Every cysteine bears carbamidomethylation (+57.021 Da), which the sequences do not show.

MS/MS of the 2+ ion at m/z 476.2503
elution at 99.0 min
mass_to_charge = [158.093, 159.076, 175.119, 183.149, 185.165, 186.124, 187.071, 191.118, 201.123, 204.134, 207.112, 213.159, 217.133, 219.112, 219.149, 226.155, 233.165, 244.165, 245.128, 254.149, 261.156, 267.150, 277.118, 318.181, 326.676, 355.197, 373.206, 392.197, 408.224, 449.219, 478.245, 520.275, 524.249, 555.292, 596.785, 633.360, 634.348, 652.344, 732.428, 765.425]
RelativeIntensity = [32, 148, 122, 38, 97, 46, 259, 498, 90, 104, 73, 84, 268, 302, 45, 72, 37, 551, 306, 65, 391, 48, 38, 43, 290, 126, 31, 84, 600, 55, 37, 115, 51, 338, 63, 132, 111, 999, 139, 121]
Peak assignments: {"204.134": "y2 +GK", "261.156": "y3 +G", "408.224": "y4 +F", "555.292": "y5 +F", "652.344": "y6 +P", "326.676": "y6++", "765.425": "y7 +L", "187.071": "b2 +AD", "186.124": "y2-H2O", "159.076": "a2", "217.133": "int. PF-CO", "245.128": "int. PF", "392.197": "int. PFF", "449.219": "int. PFFG"}
Peptide: ADLPFFGGK [0.99]
Modified residues: none
Molecular formula: C46H66N10O12
Mass error: -0.1 ppm
Intensity explained: 57%
Bond coverage: 6 of 8
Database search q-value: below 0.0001
Protein match: Isoleucine--tRNA ligase (ileS, Q5LNR7)
Residues: 387-395
Species: Ruegeria pomeroyi
Order not shown by the fragments: A1-D2, G8-K9
Apparently also in the isolation window: AFVLFEPK (2+, m/z 475.77): b2 219.112, y2 244.165, b3 318.181, y3 373.206, y4 520.275, y5 633.360, y6 732.428

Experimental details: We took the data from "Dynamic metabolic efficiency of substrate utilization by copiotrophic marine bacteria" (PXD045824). Species in the dataset: Alteromonas macleodii and Ruegeria pomeroyi DSS-3. The sample: strain: DSS-3; material: cells; medium: acetate. Enzyme: trypsin. Instrument = Orbitrap Fusion.